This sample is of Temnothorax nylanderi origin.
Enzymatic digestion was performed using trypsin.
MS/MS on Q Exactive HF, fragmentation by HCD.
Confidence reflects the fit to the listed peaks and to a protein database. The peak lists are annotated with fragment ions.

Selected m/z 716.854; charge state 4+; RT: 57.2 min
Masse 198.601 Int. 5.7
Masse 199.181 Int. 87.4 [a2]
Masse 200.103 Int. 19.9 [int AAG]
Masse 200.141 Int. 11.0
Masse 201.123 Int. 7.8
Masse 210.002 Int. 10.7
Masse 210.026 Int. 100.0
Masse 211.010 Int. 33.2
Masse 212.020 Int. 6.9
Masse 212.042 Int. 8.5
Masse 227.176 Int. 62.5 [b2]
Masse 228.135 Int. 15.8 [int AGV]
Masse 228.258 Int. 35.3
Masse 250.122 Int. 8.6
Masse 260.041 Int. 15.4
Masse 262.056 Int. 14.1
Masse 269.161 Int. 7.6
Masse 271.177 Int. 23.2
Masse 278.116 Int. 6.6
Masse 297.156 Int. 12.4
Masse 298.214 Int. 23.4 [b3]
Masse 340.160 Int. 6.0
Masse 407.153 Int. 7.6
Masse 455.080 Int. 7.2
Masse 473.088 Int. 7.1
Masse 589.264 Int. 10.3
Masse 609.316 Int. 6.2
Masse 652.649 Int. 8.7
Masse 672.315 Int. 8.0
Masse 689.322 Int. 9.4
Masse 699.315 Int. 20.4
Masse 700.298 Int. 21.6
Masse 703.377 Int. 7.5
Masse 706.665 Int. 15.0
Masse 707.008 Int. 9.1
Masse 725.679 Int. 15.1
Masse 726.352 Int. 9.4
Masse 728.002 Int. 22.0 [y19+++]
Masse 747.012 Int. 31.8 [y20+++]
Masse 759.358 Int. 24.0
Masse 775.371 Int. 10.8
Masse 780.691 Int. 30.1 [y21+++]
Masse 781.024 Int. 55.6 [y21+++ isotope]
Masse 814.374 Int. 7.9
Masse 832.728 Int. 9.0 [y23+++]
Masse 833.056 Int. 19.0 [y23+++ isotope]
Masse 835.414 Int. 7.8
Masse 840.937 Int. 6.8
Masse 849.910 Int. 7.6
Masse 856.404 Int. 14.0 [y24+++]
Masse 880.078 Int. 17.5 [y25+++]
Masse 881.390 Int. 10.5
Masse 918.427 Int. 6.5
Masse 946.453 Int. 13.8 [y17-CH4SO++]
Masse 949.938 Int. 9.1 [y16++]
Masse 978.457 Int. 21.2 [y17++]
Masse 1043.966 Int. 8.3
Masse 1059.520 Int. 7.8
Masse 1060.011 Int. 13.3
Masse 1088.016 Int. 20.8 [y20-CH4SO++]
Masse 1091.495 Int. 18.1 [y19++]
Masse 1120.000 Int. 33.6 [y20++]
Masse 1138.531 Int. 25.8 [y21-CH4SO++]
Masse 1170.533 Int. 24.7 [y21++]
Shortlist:
- LLAAGVTGPEGHEM(ox)SRPEEVEAEAVNR	highly likely
Chemical formula: C119H194N36O44S | Explained intensity: 49% | Cleavages seen: 8 of 26 | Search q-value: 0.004 | Stretches of unproven order: G5-V6, P9-E10, H12-R27